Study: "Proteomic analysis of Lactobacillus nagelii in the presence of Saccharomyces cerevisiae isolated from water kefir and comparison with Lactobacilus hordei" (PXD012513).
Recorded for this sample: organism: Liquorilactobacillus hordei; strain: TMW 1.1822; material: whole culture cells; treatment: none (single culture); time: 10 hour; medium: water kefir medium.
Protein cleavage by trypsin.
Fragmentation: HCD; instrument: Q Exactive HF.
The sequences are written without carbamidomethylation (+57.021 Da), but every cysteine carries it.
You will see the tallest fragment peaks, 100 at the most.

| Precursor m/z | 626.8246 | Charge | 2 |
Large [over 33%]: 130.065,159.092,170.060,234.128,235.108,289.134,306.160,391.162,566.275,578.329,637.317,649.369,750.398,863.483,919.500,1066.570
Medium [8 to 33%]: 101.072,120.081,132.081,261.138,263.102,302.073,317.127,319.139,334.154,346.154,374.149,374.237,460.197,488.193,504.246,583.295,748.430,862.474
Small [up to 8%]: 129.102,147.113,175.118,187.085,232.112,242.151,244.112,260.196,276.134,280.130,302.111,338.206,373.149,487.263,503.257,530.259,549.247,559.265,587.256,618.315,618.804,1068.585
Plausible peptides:
1) WFGNVAGFNLK	99%
Modified residues: none
Molecular formula: C61H85N15O14
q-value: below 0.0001
Protein's organism: Liquorilactobacillus hordei
Peak labels:
147.113: y1
260.196: y2
374.237: y3
578.329: y5
649.369: y6
748.430: y7
862.474: y8
919.500: y9
1066.570: y10
334.154: b2
129.102: y1-H2O
488.193: b4-NH3
587.256: b5-NH3
306.160: a2
618.315: precursor-NH3(2+)
276.134: int AGF
319.139: int FGN
120.081: immonium F
159.092: immonium W